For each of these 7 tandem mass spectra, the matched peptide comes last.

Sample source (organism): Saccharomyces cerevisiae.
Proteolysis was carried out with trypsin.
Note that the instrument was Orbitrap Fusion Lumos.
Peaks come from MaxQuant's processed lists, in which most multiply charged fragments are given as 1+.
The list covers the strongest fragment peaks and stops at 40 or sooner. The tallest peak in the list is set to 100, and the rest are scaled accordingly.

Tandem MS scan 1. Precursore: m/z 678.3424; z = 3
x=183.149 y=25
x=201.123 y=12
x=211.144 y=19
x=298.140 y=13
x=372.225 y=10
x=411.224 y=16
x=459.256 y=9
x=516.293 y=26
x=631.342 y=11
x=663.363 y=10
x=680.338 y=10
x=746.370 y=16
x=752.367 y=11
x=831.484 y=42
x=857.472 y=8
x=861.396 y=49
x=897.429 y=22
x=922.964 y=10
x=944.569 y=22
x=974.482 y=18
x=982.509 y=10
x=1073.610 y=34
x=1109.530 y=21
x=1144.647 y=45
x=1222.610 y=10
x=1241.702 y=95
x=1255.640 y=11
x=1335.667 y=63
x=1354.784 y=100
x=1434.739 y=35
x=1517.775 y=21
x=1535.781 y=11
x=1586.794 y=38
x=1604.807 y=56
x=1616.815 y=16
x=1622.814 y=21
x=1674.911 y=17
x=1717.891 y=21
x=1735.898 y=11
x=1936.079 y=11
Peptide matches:
1) TSDLLGSHLSETEFPPFR (confidence 0.90)
Modified residues: none; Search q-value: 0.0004; Organism: Saccharomyces cerevisiae; Measured neutral mass: 2032.005 Da; Order not shown by the fragments: T1-S2, D3-L4, G6-S7, S10-E13, P15-R18
Marked peaks: 516.293 y4, 663.363 y5, 680.338 y11²⁺, 752.367 y13²⁺, 922.964 y16²⁺, 1109.530 y9, 1222.610 y10, 1616.815 y14

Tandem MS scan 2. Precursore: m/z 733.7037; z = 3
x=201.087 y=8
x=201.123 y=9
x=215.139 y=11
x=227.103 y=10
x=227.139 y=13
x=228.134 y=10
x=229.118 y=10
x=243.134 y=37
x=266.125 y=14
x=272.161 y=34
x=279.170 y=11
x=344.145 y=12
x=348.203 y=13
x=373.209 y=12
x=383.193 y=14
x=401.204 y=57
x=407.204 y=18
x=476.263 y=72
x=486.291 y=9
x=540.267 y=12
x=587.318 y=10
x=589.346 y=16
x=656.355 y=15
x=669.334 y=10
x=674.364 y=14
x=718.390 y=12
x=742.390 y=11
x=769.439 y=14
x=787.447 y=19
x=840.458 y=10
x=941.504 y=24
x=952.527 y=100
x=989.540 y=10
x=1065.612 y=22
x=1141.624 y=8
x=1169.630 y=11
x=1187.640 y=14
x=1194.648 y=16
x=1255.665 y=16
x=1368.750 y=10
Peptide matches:
1) EATGQDEVLNSITNELSHIK at M+1 (confidence 0.90)
Modified residues: none; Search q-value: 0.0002; Organism: Saccharomyces cerevisiae; Measured neutral mass: 2198.089 Da (M+1 peak); Order not shown by the fragments: E1-A2, T3-V8, S11-I12, N14-K20
Marked peaks: 201.087 b2, 840.458 y7, 941.504 y8, 1141.624 y10, 1255.665 y11, 1368.750 y12

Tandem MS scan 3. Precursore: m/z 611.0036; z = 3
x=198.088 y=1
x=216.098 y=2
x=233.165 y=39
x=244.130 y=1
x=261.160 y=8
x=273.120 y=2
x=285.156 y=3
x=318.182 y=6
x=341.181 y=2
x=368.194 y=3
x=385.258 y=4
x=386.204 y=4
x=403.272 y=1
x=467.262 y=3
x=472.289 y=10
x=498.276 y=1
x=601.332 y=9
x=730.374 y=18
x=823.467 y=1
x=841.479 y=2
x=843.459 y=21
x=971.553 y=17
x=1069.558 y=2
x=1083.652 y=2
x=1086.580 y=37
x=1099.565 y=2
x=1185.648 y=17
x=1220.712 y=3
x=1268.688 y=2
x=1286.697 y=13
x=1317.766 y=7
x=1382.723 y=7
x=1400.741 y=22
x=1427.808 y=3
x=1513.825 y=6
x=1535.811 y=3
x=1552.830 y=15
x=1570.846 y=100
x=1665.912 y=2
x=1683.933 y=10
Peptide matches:
1) FIGLNTVDKLEESPLR (confidence 0.99)
Modified residues: none; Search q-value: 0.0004; Organism: Saccharomyces cerevisiae; Measured neutral mass: 1829.989 Da; Order not shown by the fragments: P14-R16
Marked peaks: 198.088 int(NT-H2O), 216.098 int(NT), 233.165 a2, 244.130 int(DK), 261.160 b2, 285.156 int(GLN), 318.182 b3, 385.258 y3, 386.204 int(GLNT), 472.289 y4, 601.332 y5, 730.374 y6, 843.459 y7, 971.553 y8, 1069.558 y9-NH3, 1086.580 y9, 1185.648 y10, 1268.688 y11-H2O, 1286.697 y11, 1382.723 y12-H2O, 1400.741 y12, 1513.825 y13, 1552.830 y14-H2O, 1570.846 y14, 1665.912 y15-H2O, 1683.933 y15

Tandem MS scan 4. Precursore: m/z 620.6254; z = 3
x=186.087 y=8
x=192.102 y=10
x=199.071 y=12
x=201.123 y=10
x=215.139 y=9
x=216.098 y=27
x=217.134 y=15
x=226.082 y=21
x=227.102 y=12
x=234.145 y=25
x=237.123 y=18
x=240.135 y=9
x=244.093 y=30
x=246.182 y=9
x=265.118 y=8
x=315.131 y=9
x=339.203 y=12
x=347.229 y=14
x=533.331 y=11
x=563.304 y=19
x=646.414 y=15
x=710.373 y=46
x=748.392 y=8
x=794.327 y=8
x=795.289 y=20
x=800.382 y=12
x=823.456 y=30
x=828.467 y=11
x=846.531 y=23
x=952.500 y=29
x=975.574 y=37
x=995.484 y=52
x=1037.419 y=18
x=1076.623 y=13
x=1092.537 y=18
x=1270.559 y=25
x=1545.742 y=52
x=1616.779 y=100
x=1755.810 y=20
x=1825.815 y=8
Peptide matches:
1) NEASENQLEIFTDISK with a sodium ion in place of a proton (+21.982 Da); the site is not settled (confidence 0.90)
Organism: Saccharomyces cerevisiae; Measured neutral mass: 1858.854 Da
Marked peaks: 201.123 int(IS), 216.098 a2, 226.082 b2-H2O, 234.145 y2, 244.093 b2, 315.131 b3, 347.229 y3, 563.304 y5, 710.373 y6, 795.289 b7, 800.382 y14-NH3²⁺, 823.456 y7, 952.500 y8, 1037.419 b9, 1545.742 y13, 1616.779 y14

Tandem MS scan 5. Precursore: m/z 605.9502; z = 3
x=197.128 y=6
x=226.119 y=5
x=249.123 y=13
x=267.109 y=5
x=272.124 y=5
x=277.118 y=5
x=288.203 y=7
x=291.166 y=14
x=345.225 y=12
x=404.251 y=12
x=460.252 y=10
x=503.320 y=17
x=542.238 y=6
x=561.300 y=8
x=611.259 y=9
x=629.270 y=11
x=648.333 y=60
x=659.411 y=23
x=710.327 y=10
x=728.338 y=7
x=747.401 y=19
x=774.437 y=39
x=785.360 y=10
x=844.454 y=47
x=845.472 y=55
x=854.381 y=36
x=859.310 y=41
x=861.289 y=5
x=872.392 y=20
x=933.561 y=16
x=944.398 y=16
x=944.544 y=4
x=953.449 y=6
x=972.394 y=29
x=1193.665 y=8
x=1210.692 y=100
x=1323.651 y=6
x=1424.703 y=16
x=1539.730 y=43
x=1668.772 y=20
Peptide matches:
1) FEDTNTEIPVSTDAVR with a sodium ion in place of a proton (+21.982 Da); the site is not settled (confidence 0.90)
Organism: Saccharomyces cerevisiae; Measured neutral mass: 1814.829 Da
Marked peaks: 197.128 int(PV), 249.123 a2, 277.118 b2, 345.225 y3, 460.252 y4, 561.300 y5, 648.333 y6, 747.401 y7, 844.454 y8, 859.310 b7, 944.398 a8, 972.394 b8, 1323.651 y12, 1424.703 y13, 1539.730 y14, 1668.772 y15

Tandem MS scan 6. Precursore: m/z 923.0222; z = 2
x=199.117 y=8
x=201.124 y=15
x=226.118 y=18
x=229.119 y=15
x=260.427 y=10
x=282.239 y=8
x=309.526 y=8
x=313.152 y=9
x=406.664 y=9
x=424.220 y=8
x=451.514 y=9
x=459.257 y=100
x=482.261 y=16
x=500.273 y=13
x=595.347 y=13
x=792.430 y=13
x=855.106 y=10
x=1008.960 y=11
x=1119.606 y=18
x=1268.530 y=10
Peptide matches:
1) SIVEALIDIVSFVPQSK (confidence 0.90)
Modified residues: none; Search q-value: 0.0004; Organism: Saccharomyces cerevisiae; Measured neutral mass: 1844.030 Da; Order not shown by the fragments: S1-I2, V3-A5, D8-V10, S11-V13, P14-K17
Marked peaks: 201.124 b2, 226.118 int(PQ), 229.119 int(VE), 313.152 int(PQS), 459.257 y4, 482.261 b5-H2O, 500.273 b5, 595.347 b6-H2O, 792.430 y7, 1119.606 y10

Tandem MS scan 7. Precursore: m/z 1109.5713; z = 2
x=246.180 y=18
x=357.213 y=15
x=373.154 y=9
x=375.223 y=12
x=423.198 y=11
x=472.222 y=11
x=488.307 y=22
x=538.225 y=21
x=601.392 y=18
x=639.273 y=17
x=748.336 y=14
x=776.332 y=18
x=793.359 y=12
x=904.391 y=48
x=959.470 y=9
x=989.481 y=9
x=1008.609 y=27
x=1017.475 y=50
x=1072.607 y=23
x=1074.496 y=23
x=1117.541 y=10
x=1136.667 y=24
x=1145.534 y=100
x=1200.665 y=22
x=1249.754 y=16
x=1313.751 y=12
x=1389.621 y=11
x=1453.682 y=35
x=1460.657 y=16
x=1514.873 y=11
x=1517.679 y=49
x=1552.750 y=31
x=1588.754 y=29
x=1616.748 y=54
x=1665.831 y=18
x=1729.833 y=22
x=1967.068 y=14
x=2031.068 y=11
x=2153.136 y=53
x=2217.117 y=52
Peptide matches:
1) ADVHDTHQIGAPM[+15.9949]AGVIIEVK at M+1 (confidence 0.99)
Modified residues: oxidation on M13; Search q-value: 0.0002; Organism: Saccharomyces cerevisiae; Measured neutral mass: 2217.128 Da (M+1 peak); Order not shown by the fragments: A1-D2, V3-H4, P12-M13, V20-K21
Marked peaks: 246.180 y2, 357.213 y3-H2O, 373.154 int(GAPM[+15.9949]), 375.223 y3, 423.198 b4, 472.222 int(PM[+15.9949]AGV), 488.307 y4, 538.225 b5, 601.392 y5, 639.273 b6, 748.336 a7, 776.332 b7, 904.391 b8, 989.481 a9, 1008.609 y10-CH4SO, 1017.475 b9, 1072.607 y10, 1074.496 b10, 1117.541 a11, 1136.667 y12-CH4SO, 1145.534 b11, 1200.665 y12, 1249.754 y13-CH4SO, 1313.751 y13, 1389.621 b13, 1453.682 b15-CH4SO, 1460.657 b14, 1514.873 y15-CH4SO, 1517.679 b15, 1552.750 b16-CH4SO, 1588.754 a16, 1616.748 b16, 1665.831 b17-CH4SO, 1729.833 b17, 1967.068 y19-CH4SO, 2031.068 y19